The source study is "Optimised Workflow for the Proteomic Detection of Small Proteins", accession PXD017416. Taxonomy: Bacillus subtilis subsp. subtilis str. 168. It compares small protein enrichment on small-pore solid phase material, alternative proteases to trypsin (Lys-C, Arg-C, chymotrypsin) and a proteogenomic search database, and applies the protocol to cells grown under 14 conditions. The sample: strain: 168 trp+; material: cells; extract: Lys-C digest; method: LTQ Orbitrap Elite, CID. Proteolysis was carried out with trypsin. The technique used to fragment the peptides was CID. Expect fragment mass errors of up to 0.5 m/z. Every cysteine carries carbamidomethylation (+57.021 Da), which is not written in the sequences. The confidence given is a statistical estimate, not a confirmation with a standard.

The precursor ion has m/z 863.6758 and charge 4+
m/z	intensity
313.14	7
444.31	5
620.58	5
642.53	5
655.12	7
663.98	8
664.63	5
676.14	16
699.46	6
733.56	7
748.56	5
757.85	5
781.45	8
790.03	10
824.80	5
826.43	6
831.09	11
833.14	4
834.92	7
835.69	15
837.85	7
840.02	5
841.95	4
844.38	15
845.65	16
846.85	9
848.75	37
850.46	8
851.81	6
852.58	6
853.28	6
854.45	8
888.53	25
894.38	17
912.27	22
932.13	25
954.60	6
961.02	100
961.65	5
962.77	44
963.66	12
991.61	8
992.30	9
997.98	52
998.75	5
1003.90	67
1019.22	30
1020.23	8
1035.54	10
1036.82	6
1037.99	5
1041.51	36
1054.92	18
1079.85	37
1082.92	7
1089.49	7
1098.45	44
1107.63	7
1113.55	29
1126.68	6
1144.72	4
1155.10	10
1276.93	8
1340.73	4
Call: [Carbamyl]-ATDLQSIQDEISALTDEIDGISNRTEFNGKK, probability 50%
Neutral mass: 3450.674 Da
Annotated peaks:
- y12^2, 676.14
- y13^2, 733.56
- y14^2, 790.03
- y15^2, 854.45
- y16^2, 912.27
- y17^2, 962.77
- y18^2, 1019.22
- y19^2, 1054.92
- y20^2, 1098.45
- y24^2, 1340.73
- y24^3, 894.38
- y25^3, 932.13
- y26^3, 961.02
- y27^3, 1003.90
- y28^3, 1041.51
- y30^3, 1113.55
- b4, 444.31
- y8-H2O, 961.65
- b3-H2O, 313.14
- y15-H2O^2 or y23-H2O^3, 845.65
- y29^3 or b20^2, 1079.85